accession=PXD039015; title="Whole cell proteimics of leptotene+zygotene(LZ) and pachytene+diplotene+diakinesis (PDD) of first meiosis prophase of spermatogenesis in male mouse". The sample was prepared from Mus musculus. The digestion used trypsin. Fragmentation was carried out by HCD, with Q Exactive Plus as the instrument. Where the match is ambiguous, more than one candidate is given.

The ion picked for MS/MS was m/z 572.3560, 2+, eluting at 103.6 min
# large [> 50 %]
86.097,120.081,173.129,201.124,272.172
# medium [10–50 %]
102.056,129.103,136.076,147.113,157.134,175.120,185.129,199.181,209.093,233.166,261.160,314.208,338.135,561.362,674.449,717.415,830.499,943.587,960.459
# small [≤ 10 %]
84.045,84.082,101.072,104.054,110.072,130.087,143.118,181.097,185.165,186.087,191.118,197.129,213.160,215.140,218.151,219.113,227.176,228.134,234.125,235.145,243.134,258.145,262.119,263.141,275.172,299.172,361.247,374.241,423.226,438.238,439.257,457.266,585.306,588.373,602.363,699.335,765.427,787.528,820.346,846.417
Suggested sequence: TVILETLVQK
Assignment confidence: high
Mods: none
Explained intensity: 54%
Bonds covered: 7 of 9
Taxon: Mus musculus
Order not shown by the fragments: T1-V2, T6-L7
Peak identities: {"147.113": "y_1+", "275.172": "y_2+", "374.241": "y_3+", "588.373": "y_5+", "717.415": "y_6+", "830.499": "y_7+", "943.587": "y_8+", "201.124": "b_2+", "314.208": "b_3+", "129.103": "y_1-H2O+", "130.087": "y_1-NH3+", "258.145": "y_2-NH3+", "173.129": "a_2+", "185.165": "internal VI-CO", "197.129": "internal TL-H2O", "199.181": "internal IL-CO", "213.160": "internal VI", "215.140": "internal TL", "227.176": "internal IL", "228.134": "internal VQ", "243.134": "internal LE", "457.266": "internal ILET", "84.045": "imm. E-H2O", "84.082": "imm. K-NH3", "86.097": "imm. L/I", "101.072": "imm. Q", "102.056": "imm. E"}